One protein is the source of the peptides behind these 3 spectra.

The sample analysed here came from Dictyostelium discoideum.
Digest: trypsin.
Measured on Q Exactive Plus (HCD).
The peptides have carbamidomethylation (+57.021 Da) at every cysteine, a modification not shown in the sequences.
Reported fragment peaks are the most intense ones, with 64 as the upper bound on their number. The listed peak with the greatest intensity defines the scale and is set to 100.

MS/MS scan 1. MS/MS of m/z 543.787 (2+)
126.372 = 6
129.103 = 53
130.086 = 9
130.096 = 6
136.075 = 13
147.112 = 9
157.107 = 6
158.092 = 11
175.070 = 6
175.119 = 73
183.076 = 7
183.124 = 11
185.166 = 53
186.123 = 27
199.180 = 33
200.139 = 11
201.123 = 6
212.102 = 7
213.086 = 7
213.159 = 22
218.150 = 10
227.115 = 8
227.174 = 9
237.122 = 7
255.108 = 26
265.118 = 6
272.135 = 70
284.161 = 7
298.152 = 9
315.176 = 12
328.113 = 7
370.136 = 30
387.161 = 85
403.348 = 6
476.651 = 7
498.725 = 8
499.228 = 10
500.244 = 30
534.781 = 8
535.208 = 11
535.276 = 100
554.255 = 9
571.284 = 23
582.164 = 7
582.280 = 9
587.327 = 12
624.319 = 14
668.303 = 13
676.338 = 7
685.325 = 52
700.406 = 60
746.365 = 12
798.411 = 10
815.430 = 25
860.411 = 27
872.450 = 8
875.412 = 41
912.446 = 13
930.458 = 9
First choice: RDDIANINR
Confidence: very strong, 99%
Identified fragments:
126.372 = 6 ?
129.103 = 53 ?
130.086 = 9 ?
130.096 = 6 ?
136.075 = 13 ?
147.112 = 9 ?
157.107 = 6 y1-H2O
158.092 = 11 y1-NH3
175.070 = 6 ?
175.119 = 73 y1
183.076 = 7 ?
183.124 = 11 ?
185.166 = 53 ?
186.123 = 27 ?
199.180 = 33 ?
200.139 = 11 ?
201.123 = 6 ?
212.102 = 7 ?
213.086 = 7 ?
213.159 = 22 ?
218.150 = 10 ?
227.115 = 8 ?
227.174 = 9 ?
237.122 = 7 ?
255.108 = 26 b2-NH3
265.118 = 6 ?
272.135 = 70 b2
284.161 = 7 ?
298.152 = 9 ?
315.176 = 12 ?
328.113 = 7 ?
370.136 = 30 b3-NH3
387.161 = 85 b3
403.348 = 6 ?
476.651 = 7 ?
498.725 = 8 ?
499.228 = 10 ?
500.244 = 30 b4
534.781 = 8 precursor-H2O++
535.208 = 11 ?
535.276 = 100 precursor-NH3++
554.255 = 9 b5-NH3
571.284 = 23 b5
582.164 = 7 ?
582.280 = 9 ?
587.327 = 12 y5
624.319 = 14 ?
668.303 = 13 b6-NH3
676.338 = 7 ?
685.325 = 52 b6
700.406 = 60 y6
746.365 = 12 ?
798.411 = 10 b7
815.430 = 25 y7
860.411 = 27 ?
872.450 = 8 ?
875.412 = 41 ?
912.446 = 13 b8
930.458 = 9 y8

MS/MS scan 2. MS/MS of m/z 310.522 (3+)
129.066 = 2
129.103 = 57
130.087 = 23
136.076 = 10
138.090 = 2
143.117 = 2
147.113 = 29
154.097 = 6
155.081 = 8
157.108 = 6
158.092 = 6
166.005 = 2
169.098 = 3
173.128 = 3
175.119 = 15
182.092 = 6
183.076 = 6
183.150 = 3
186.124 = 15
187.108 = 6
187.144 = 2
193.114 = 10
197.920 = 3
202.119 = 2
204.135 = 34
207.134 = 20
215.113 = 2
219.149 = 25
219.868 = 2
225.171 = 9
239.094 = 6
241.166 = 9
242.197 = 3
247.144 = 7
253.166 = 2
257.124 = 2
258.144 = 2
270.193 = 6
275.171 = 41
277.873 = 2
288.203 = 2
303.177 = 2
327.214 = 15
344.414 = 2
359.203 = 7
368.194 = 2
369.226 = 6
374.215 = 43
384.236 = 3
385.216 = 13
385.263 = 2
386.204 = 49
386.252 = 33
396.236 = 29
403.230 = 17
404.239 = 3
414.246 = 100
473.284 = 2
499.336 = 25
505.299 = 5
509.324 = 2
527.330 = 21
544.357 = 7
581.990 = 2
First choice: RLGSIQAGK
Confidence: very strong, 99%
Identified fragments:
129.066 = 2 internal-AG
129.103 = 57 y1-H2O
130.087 = 23 y1-NH3
136.076 = 10 ?
138.090 = 2 y3++
143.117 = 2 ?
147.113 = 29 y1
154.097 = 6 ?
155.081 = 8 ?
157.108 = 6 ?
158.092 = 6 ?
166.005 = 2 ?
169.098 = 3 ?
173.128 = 3 ?
175.119 = 15 ?
182.092 = 6 ?
183.076 = 6 ?
183.150 = 3 ?
186.124 = 15 y2-H2O
187.108 = 6 y2-NH3
187.144 = 2 ?
193.114 = 10 ?
197.920 = 3 ?
202.119 = 2 y4++
204.135 = 34 y2
207.134 = 20 ?
215.113 = 2 ?
219.149 = 25 ?
219.868 = 2 ?
225.171 = 9 ?
239.094 = 6 ?
241.166 = 9 ?
242.197 = 3 a2
247.144 = 7 ?
253.166 = 2 b2-NH3
257.124 = 2 internal-QAG
258.144 = 2 y3-NH3
270.193 = 6 b2
275.171 = 41 y3
277.873 = 2 ?
288.203 = 2 ?
303.177 = 2 ?
327.214 = 15 b3
344.414 = 2 ?
359.203 = 7 ?
368.194 = 2 ?
369.226 = 6 ?
374.215 = 43 ?
384.236 = 3 ?
385.216 = 13 ?
385.263 = 2 ?
386.204 = 49 y4-NH3
386.252 = 33 a4
396.236 = 29 b4-H2O
403.230 = 17 y4
404.239 = 3 ?
414.246 = 100 b4
473.284 = 2 ?
499.336 = 25 a5
505.299 = 5 ?
509.324 = 2 b5-H2O
527.330 = 21 b5
544.357 = 7 ?
581.990 = 2 ?

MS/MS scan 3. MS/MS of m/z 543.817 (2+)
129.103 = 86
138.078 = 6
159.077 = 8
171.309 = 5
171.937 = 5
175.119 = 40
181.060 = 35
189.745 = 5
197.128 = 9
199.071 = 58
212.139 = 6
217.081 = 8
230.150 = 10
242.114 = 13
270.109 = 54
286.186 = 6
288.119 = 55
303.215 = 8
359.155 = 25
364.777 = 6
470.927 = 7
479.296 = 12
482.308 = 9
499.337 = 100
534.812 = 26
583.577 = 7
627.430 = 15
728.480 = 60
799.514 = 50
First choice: (+42.01)-SSAATKPVKR
Confidence: very strong, 99%
Identified fragments:
129.103 = 86 ?
138.078 = 6 ?
159.077 = 8 internal-SA
171.309 = 5 ?
171.937 = 5 ?
175.119 = 40 y1
181.060 = 35 ?
189.745 = 5 ?
197.128 = 9 internal-PV
199.071 = 58 b2-H2O
212.139 = 6 internal-TK-H2O
217.081 = 8 b2
230.150 = 10 internal-TK
242.114 = 13 ?
270.109 = 54 b3-H2O
286.186 = 6 y2-NH3
288.119 = 55 b3
303.215 = 8 y2
359.155 = 25 b4
364.777 = 6 ?
470.927 = 7 ?
479.296 = 12 y9++
482.308 = 9 y4-NH3
499.337 = 100 y4
534.812 = 26 precursor-H2O++
583.577 = 7 ?
627.430 = 15 y5
728.480 = 60 y6
799.514 = 50 y7

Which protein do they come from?
Large ribosomal subunit protein eL36 (rpl36, Q55AQ9).

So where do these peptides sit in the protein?
SSAATKPVKR (2-11), RLGSIQAGK (81-89), RDDIANINR (92-100).

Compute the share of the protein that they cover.
28 of 105 residues, which is 27%.